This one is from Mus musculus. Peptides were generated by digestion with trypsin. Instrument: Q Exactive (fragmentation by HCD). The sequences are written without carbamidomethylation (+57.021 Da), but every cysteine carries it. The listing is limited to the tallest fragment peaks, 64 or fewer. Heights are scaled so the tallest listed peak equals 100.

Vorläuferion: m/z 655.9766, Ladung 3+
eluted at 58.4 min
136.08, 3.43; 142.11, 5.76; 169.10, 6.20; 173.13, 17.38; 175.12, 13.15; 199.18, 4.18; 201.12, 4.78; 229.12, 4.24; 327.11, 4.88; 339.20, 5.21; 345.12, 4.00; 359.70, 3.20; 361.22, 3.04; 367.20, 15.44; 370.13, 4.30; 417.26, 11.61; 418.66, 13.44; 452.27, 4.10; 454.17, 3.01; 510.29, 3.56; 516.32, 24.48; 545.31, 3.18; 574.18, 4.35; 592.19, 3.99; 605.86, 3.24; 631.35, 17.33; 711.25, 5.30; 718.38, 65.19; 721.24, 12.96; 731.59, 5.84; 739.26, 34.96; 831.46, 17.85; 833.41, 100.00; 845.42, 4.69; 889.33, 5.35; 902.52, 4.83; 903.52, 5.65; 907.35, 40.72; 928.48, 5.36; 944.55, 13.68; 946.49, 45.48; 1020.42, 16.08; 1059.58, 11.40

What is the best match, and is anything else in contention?
CPSCSFPALLDSDVK[GG]R [99%]

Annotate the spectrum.
- internal-PA, 169.10
- y1, 175.12
- internal-LD-CO, 201.12
- internal-LD, 229.12
- b3-H2O, 327.11
- b3, 345.12
- y5²⁺, 359.70
- y2, 417.26
- y3, 516.32
- b5-H2O, 574.18
- b5, 592.19
- y4, 631.35
- y5, 718.38
- b6-H2O, 721.24
- b6, 739.26
- y6, 833.41
- b8-H2O, 889.33
- b8, 907.35
- y7-H2O, 928.48
- y7, 946.49
- b9, 1020.42
- y8, 1059.58

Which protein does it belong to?
E3 ubiquitin-protein ligase RNF216 (Rnf216, P58283), residues 593 to 608.

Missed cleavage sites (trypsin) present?
The peptide contains none.

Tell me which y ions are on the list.
y1, y2, y3, y4, y5, y6, y7 and y8.

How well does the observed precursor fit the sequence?
Against the calculated m/z of 655.9768, the error is -0.2 ppm.